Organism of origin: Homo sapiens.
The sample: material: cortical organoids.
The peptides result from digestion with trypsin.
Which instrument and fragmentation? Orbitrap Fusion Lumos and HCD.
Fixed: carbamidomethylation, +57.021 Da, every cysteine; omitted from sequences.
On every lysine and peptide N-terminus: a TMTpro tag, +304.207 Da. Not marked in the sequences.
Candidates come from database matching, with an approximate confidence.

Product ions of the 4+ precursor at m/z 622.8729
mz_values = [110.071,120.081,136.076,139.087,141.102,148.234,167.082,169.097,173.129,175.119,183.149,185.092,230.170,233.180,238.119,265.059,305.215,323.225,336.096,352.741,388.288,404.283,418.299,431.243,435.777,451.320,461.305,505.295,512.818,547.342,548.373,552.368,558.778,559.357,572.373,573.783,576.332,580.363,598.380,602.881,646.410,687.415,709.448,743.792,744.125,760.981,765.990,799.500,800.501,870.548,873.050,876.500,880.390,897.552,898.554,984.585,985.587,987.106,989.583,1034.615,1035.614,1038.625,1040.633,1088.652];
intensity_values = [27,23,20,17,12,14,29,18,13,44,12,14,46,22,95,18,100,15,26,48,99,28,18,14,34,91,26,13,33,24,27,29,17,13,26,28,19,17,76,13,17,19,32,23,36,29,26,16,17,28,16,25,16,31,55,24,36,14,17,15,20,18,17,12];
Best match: LEVTEIVKPS[+79.9663]PKR
Estimated probability: 99%
Mods: phosphorylation on S10; Precursor error: -0.9 ppm; Protein match: E3 ubiquitin-protein ligase RBBP6 (RBBP6, Q7Z6E9)
Assignments:
- 175.119: y1
- 305.215: whole tag
- 352.741: y3++
- 418.299: b1
- 435.777: y5-H3PO4++
- 547.342: b2
- 598.380: prec-H3PO4++++
- 646.410: b3
- 760.981: b8++
- 800.501: b9-H2O++
- 870.548: y5-H3PO4
- 873.050: y10-H3PO4++
- 876.500: b5
- 987.106: y12-H3PO4++
- 989.583: b6
- 1088.652: b7